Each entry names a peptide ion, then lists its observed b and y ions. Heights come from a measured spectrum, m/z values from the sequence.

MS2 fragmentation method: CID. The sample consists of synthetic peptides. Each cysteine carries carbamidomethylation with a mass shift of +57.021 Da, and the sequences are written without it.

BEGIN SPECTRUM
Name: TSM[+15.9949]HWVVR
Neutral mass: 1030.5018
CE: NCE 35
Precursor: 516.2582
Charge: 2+
M/Z | Relative | ion
175.119 | 0.31 | y1
189.087 | 0.05 | b2
237.094 | 0.01 | b4^2
274.187 | 0.24 | y2
280.171 | 0.01 | y4^2
330.134 | 0.01 | b5^2
336.122 | 0.05 | b3
348.701 | 0.22 | y5^2
373.256 | 0.43 | y3
379.668 | 0.02 | b6^2
422.218 | 1.00 | y6^2
465.734 | 0.47 | y7^2
473.181 | 0.21 | b4
559.335 | 0.64 | y4
659.261 | 0.23 | b5
696.394 | 0.73 | y5
758.329 | 0.18 | b6
843.429 | 0.16 | y6
857.397 | 0.32 | b7
930.461 | 0.01 | y7
END SPECTRUM

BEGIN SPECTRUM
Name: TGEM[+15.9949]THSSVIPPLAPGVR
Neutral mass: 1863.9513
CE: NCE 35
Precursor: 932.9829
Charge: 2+
M/Z | Relative | ion
274.187 | 0.01 | y2
288.119 | 0.01 | b3
331.209 | 0.01 | y3
428.262 | 0.08 | y4
435.154 | 0.01 | b4
460.290 | 0.01 | y9^2
473.700 | 0.01 | b9^2
499.299 | 0.07 | y5
509.824 | 0.01 | y10^2
530.242 | 0.01 | b10^2
536.202 | 0.01 | b5
553.340 | 0.01 | y11^2
578.769 | 0.01 | b11^2
612.383 | 0.01 | y6
627.295 | 0.01 | b12^2
665.385 | 0.01 | y13^2
673.261 | 0.04 | b6
683.837 | 0.01 | b13^2
709.436 | 0.04 | y7
719.356 | 0.01 | b14^2
760.293 | 0.04 | b7
789.427 | 0.03 | y15^2
796.393 | 0.01 | b16^2
806.488 | 1.00 | y8
847.325 | 0.03 | b8
882.459 | 0.04 | y17^2
919.572 | 0.14 | y9
946.393 | 0.07 | b9
1018.641 | 0.04 | y10
1059.478 | 0.61 | b10
1105.673 | 0.08 | y11
1156.530 | 0.01 | b11
1192.705 | 0.12 | y12
1253.583 | 0.01 | b12
1329.764 | 0.04 | y13
1366.667 | 0.05 | b13
1430.811 | 0.01 | y14
1437.704 | 0.06 | b14
1577.847 | 0.01 | y15
1690.847 | 0.01 | b17
END SPECTRUM

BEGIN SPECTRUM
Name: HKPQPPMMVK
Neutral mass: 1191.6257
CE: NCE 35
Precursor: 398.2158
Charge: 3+
M/Z | Relative | ion
147.113 | 0.24 | y1
182.111 | 0.01 | b3^2
189.114 | 0.05 | y3^2
246.140 | 0.11 | b4^2
246.181 | 0.11 | y2
266.161 | 0.11 | b2
294.666 | 0.35 | b5^2
303.161 | 0.06 | y5^2
343.193 | 0.10 | b6^2
351.688 | 0.88 | y6^2
363.214 | 0.14 | b3
377.222 | 0.92 | y3
408.713 | 0.24 | b7^2
464.243 | 0.13 | y8^2
474.233 | 1.00 | b8^2
491.272 | 0.29 | b4
508.262 | 0.09 | y4
523.767 | 0.68 | b9^2
528.291 | 0.17 | y9^2
588.325 | 0.05 | b5
605.315 | 0.43 | y5
685.378 | 0.02 | b6
702.368 | 0.42 | y6
816.419 | 0.01 | b7
927.479 | 0.01 | y8
947.459 | 0.02 | b8
END SPECTRUM

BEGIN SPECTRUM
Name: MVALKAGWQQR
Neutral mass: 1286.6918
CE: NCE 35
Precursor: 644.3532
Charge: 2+
M/Z | Relative | ion
231.116 | 0.11 | b2
272.170 | 0.01 | b5^2
302.153 | 0.30 | b3
303.178 | 0.06 | y2
336.199 | 0.01 | b7^2
337.672 | 0.01 | y5^2
373.191 | 0.01 | y6^2
415.237 | 0.09 | b4
429.239 | 0.02 | b8^2
431.236 | 0.07 | y3
437.238 | 0.12 | y7^2
493.780 | 0.11 | y8^2
529.299 | 0.31 | y9^2
543.332 | 0.05 | b5
557.297 | 0.01 | b10^2
578.833 | 0.08 | y10^2
614.369 | 0.21 | b6
617.315 | 0.12 | y4
671.391 | 0.04 | b7
674.337 | 0.57 | y5
745.374 | 1.00 | y6
857.470 | 0.04 | b8
873.469 | 0.43 | y7
985.529 | 0.02 | b9
986.553 | 0.09 | y8
1057.590 | 0.11 | y9
1113.587 | 0.02 | b10
1156.659 | 0.01 | y10
END SPECTRUM

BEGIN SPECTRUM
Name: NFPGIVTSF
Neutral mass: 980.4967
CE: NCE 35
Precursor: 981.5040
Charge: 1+
M/Z | Relative | ion
354.166 | 0.01 | y3
359.171 | 0.01 | b3
416.193 | 0.01 | b4
453.234 | 0.02 | y4
529.277 | 0.06 | b5
566.318 | 0.02 | y5
623.340 | 0.01 | y6
628.345 | 0.15 | b6
720.393 | 1.00 | y7
729.393 | 0.08 | b7
816.425 | 0.11 | b8
867.461 | 0.04 | y8
END SPECTRUM

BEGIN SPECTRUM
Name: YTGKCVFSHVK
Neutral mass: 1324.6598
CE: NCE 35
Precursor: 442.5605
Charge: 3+
M/Z | Relative | ion
147.113 | 0.02 | y1
192.124 | 0.14 | y3^2
235.640 | 0.01 | y4^2
246.181 | 0.02 | y2
265.118 | 0.10 | b2
305.636 | 0.01 | b5^2
309.174 | 0.04 | y5^2
322.140 | 0.01 | b3
355.171 | 0.02 | b6^2
358.708 | 0.01 | y6^2
383.240 | 0.02 | y3
428.705 | 0.03 | b7^2
438.723 | 0.01 | y7^2
450.235 | 0.01 | b4
470.272 | 0.15 | y4
472.221 | 0.01 | b8^2
502.771 | 0.01 | y8^2
531.282 | 1.00 | y9^2
540.750 | 0.02 | b9^2
581.805 | 0.57 | y10^2
590.284 | 0.03 | b10^2
610.265 | 0.02 | b5
617.341 | 0.15 | y5
709.334 | 0.04 | b6
716.409 | 0.02 | y6
856.402 | 0.01 | b7
876.440 | 0.03 | y7
943.434 | 0.01 | b8
END SPECTRUM

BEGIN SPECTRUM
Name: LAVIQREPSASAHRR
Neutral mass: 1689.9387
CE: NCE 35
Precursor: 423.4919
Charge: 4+
M/Z | Relative | ion
166.114 | 0.01 | y2^2
175.119 | 0.01 | y1
185.128 | 0.05 | b2
209.454 | 0.01 | y5^3
233.133 | 0.01 | y6^3
234.643 | 0.01 | y3^2
262.144 | 0.01 | y7^3
270.162 | 0.01 | y4^2
284.197 | 0.01 | b3
294.495 | 0.01 | y8^3
313.678 | 0.01 | y5^2
331.220 | 0.01 | y2
337.509 | 0.01 | y9^3
341.224 | 0.01 | b6^2
349.196 | 0.01 | y6^2
389.543 | 0.01 | y10^3
392.712 | 0.01 | y7^2
397.281 | 0.01 | b4
405.745 | 0.01 | b7^2
454.272 | 0.01 | b8^2
468.279 | 0.01 | y3
497.788 | 0.03 | b9^2
502.946 | 1.00 | y13^3
505.760 | 0.01 | y9^2
506.283 | 0.01 | b14^3
525.340 | 0.01 | b5
526.625 | 0.28 | y14^3
533.306 | 0.01 | b10^2
539.316 | 0.01 | y4
576.822 | 0.01 | b11^2
612.341 | 0.01 | b12^2
626.348 | 0.01 | y5
647.840 | 0.01 | y11^2
681.441 | 0.01 | b6
697.385 | 0.01 | y6
704.382 | 0.01 | y12^2
758.921 | 0.01 | b14^2
784.417 | 0.01 | y7
810.483 | 0.01 | b7
881.470 | 0.01 | y8
END SPECTRUM

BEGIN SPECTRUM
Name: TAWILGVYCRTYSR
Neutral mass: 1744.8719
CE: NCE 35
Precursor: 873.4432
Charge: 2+
M/Z | Relative | ion
262.151 | 0.04 | y2
359.171 | 0.81 | b3
425.214 | 0.17 | y3
472.255 | 0.51 | b4
503.232 | 0.08 | y7^2
526.262 | 0.50 | y4
552.766 | 0.17 | y8^2
581.277 | 0.33 | y9^2
585.340 | 0.22 | b5
637.819 | 0.35 | y10^2
642.361 | 0.18 | b6
661.340 | 0.03 | b11^2
682.363 | 0.18 | y5
694.361 | 0.36 | y11^2
741.429 | 0.19 | b7
742.871 | 0.04 | b12^2
786.387 | 0.17 | b13^2
787.401 | 0.55 | y12^2
822.919 | 0.29 | y13^2
842.394 | 1.00 | y6
904.493 | 0.06 | b8
1005.457 | 0.51 | y7
1064.523 | 0.04 | b9
1104.526 | 0.06 | y8
1161.547 | 0.33 | y9
1220.625 | 0.29 | b10
1274.631 | 0.25 | y10
1321.672 | 0.14 | b11
1387.715 | 0.01 | y11
1484.735 | 0.16 | b12
1571.767 | 0.58 | b13
1573.794 | 0.03 | y12
END SPECTRUM

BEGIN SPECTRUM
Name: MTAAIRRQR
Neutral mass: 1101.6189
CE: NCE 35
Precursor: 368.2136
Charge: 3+
M/Z | Relative | ion
152.092 | 0.01 | y2^2
175.119 | 0.11 | y1
230.143 | 0.01 | y3^2
233.095 | 0.06 | b2
303.178 | 0.06 | y2
304.133 | 0.03 | b3
308.194 | 0.03 | y4^2
364.736 | 0.01 | y5^2
375.170 | 0.01 | b4
400.254 | 0.21 | y6^2
400.732 | 0.16 | b7^2
435.773 | 1.00 | y7^2
459.279 | 0.05 | y3
464.761 | 0.25 | b8^2
486.297 | 0.93 | y8^2
488.254 | 0.16 | b5
615.380 | 0.01 | y4
644.355 | 0.01 | b6
END SPECTRUM

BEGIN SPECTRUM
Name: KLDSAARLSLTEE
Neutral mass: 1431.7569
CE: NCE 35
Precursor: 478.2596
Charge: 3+
M/Z | Relative | ion
148.060 | 0.29 | y1
179.110 | 0.01 | b3^2
242.186 | 0.02 | b2
277.103 | 0.15 | y2
357.213 | 0.01 | b3
371.714 | 0.09 | b7^2
378.151 | 0.14 | y3
428.256 | 0.08 | b8^2
444.245 | 0.02 | b4
459.748 | 0.13 | y8^2
471.772 | 0.01 | b9^2
491.235 | 0.05 | y4
495.267 | 0.01 | y9^2
515.282 | 0.01 | b5
528.314 | 0.52 | b10^2
578.838 | 1.00 | b11^2
586.320 | 0.03 | b6
596.296 | 0.01 | y11^2
652.838 | 0.03 | y12^2
691.351 | 0.03 | y6
742.421 | 0.01 | b7
847.452 | 0.01 | y7
855.505 | 0.01 | b8
918.489 | 0.01 | y8
942.537 | 0.01 | b9
1055.621 | 0.01 | b10
1076.558 | 0.01 | y10
END SPECTRUM